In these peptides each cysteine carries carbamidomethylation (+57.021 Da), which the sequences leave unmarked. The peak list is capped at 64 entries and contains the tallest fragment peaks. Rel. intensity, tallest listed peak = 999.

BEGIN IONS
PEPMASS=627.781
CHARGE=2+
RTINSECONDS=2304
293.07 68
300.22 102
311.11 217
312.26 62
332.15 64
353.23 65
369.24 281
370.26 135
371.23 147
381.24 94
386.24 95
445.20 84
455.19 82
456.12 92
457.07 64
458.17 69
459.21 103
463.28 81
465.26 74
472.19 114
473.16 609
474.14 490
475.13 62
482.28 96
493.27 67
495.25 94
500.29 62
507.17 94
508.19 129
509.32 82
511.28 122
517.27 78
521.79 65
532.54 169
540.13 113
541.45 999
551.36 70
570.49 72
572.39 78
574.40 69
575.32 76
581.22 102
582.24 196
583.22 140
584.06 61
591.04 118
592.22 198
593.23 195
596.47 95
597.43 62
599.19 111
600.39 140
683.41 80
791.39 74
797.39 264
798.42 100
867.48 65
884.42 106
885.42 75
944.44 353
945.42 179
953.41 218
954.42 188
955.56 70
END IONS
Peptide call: (ac)-MHFNTSYGQK
Conf.: very strong
Mods: acetylation on the N-terminus
Chemical formula: C55H79N15O17S
Protein: Probable eukaryotic initiation factor 4A (TCDM_00483, V5BS80)
Observed mass: 1253.547 Da
Residues whose order the peaks leave open: G8-K10
Labelled peaks: b2-18 = 293.07, b2 = 311.11, y3 = 332.15, b3 = 458.17, y8^2+ = 473.16, y4 = 495.25, y9^2+ = 541.45, b4 = 572.39, y5 = 582.24, y6 = 683.41, y7 = 797.39, y7 iso1 = 798.42, y8 = 944.44, y8 iso1 = 945.42

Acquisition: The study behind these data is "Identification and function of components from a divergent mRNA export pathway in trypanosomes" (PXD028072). Sample source (organism): Trypanosoma cruzi Dm28c. The sample: strain: Dm28c; treatment: pull-down bait TceIF4AIII. Proteolysis was carried out with trypsin. Tandem mass spectra were obtained on LTQ Orbitrap XL ETD. Fragment masses are of low resolution, good to about 0.5 m/z.